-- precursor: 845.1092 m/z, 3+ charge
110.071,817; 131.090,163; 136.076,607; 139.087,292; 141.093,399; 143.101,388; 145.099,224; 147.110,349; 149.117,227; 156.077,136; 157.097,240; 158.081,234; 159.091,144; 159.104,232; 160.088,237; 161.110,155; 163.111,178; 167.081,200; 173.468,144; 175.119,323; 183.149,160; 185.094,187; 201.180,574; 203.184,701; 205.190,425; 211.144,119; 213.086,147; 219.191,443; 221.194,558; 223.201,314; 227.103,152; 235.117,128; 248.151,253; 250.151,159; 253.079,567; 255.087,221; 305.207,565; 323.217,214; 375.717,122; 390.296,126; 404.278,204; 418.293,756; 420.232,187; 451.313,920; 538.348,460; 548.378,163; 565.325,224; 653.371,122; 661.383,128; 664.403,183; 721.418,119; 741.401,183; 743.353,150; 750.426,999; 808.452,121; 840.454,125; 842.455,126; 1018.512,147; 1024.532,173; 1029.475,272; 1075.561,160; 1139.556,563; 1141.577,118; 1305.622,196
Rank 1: (itraq8)-IM(ox)VGSTDDPSLFSLPDSK(itraq8)
P(correct): 0.99
Modified residues: an iTRAQ 8-plex tag on the N-terminus, oxidation on M2 and an iTRAQ 8-plex tag on K18; Calculated monoisotopic mass: 2532.3243 Da; Explained intensity: 27%; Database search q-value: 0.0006; From protein: 5'-AMP-activated protein kinase subunit beta-1 (PRKAB2, F1SDB6); Protein's organism: Sus scrofa; Order taken from the database: T6-D7, P9-L14
Annotation: y4^2 (375.717), a1 (390.296), b1 (418.293), y1 (451.313), y2 (538.348), b2 (565.325), y3 (653.371), b3 (664.403), b4 (721.418), y4 (750.426), b5 (808.452), b7 (1024.532), b8 (1139.556), b10-18 (1305.622)

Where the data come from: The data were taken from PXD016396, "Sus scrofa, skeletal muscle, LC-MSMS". Origin (species): Sus scrofa domesticus. Muscle lysed in SDS/urea buffer with PMSF, reduced with TCEP, alkylated with iodoacetamide, trypsin digested, iTRAQ 8-plex labelled, pooled and fractionated; nano-LC-MS/MS on an Orbitrap instrument. Sample conditions: run type: fraction series; strain: Duroc x Landrace x Large White crossbred; material: longissimus dorsi skeletal muscle; multiplexed diets: control (1.31% lysine), lysine deficiency (0.83% lysine), lysine rescue, pooled reference; fraction: 14. Protein digestion was performed with trypsin. Precursors were fragmented using HCD; instrument: Orbitrap Fusion.